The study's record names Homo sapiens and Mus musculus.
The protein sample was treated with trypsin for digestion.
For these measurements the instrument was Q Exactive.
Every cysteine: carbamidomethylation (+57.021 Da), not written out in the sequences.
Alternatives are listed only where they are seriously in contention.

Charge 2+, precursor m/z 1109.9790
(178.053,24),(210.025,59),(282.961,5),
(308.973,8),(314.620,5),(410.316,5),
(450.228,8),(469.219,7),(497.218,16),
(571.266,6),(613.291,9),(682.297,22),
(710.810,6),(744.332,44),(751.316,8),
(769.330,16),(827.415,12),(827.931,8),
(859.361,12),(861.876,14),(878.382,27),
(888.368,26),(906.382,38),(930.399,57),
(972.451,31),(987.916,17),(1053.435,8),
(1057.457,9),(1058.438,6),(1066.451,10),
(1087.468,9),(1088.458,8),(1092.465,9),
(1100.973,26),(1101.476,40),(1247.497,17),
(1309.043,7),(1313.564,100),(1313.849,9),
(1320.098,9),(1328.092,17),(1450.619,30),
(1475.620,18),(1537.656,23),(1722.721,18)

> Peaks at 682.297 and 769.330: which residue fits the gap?
That is a gap of 87.033, so it matches serine (S) (residue mass 87.032).

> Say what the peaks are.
[(450.23, "y4"), (469.22, "a4"), (497.22, "b4"), (613.29, "y5"), (682.30, "b6"), (744.33, "y6"), (751.32, "b7-H2O"), (769.33, "b7"), (859.36, "y7"), (861.88, "y15 2+"), (888.37, "b8-H2O"), (906.38, "b8"), (930.40, "y16 2+"), (972.45, "y8"), (987.92, "y17 2+"), (1053.44, "y18 2+"), (1057.46, "b18 2+"), (1087.47, "y9"), (1100.97, "precursor-H2O 2+"), (1101.48, "precursor-NH3 2+"), (1247.50, "b11"), (1313.56, "y11"), (1450.62, "y12"), (1475.62, "b13"), (1537.66, "y13"), (1722.72, "y15")]

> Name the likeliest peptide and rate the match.
LMDHGQSHPEDIDMYSTRS [firm, 99%]

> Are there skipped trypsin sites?
Yes: after R18 (1 in all).

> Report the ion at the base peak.
That's y11 at m/z 1313.564, in other words the last 11 residues (PEDIDMYSTRS), charge 1+.